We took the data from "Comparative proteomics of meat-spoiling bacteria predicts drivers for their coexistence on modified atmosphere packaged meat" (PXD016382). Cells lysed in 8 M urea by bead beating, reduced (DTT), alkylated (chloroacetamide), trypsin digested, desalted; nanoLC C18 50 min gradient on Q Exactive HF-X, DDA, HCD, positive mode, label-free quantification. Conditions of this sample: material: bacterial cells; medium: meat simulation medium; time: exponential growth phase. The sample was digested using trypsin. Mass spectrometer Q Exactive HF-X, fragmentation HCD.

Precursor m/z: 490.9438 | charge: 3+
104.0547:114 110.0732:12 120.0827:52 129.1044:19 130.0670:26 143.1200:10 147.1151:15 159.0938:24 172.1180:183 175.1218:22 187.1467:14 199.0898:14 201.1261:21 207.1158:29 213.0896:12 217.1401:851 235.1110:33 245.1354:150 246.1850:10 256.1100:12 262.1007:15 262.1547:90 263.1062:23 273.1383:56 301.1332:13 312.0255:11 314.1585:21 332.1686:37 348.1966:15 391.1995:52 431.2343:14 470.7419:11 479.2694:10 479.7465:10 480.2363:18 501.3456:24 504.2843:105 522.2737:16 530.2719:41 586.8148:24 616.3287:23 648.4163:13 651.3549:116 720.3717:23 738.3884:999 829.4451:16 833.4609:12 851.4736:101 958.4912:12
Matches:
1) TTHSIPDAFGVVVK - 90%
Modifications: none | Elemental formula: C67H107N17O20 | Share of listed intensity explained: 4% | Observed mass: 1469.810 Da | Order not shown by the fragments: T1-A8, G10-V12
Fragment assignments:
147.12	y1
246.19	y2
501.35	y5
648.42	y6
522.27	b5-H2O
110.07	imm. H
120.08	imm. F